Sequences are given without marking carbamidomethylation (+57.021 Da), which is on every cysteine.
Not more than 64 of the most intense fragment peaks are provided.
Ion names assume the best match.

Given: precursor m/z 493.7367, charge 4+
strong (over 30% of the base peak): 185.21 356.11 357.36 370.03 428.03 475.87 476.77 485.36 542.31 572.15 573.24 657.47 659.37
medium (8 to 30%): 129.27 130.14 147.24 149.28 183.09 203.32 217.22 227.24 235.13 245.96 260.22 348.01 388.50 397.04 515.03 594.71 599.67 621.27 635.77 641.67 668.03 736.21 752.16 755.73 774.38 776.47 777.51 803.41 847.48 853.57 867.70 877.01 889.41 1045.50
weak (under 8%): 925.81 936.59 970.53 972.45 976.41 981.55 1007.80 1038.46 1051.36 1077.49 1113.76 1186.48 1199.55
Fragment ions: 147.24 [y1], 260.22 [y2], 357.36 [y3], 428.03 [y4], 515.03 [y5], 572.15 [y6], 659.37 [y7], 774.38 [y8], 889.41 [y9], 370.03 [b6²⁺], 853.57 [b7], 542.31 [b9²⁺], 599.67 [b10²⁺], 657.47 [b11²⁺]
Plausible peptides:
1. RKPDEINDDDDSGSAPLK | 0.99
Molecular formula: C80H130N24O34; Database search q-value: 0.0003; Protein: Basigin (bsg, A0A0R4ICR8); Residues: 357-374; Taxon: Danio rerio; Precursor neutral mass: 1970.918 Da

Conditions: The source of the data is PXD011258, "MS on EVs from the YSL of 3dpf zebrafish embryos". The sample is from Danio rerio. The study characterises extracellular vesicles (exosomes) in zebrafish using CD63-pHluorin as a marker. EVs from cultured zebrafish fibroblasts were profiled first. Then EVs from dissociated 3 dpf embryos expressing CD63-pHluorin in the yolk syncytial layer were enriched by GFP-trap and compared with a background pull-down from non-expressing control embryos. The sample: material: extracellular vesicles. The digesting enzyme was trypsin. Recorded with HCD fragmentation (instrument: LTQ Orbitrap). Fragment tolerance: 0.5 m/z.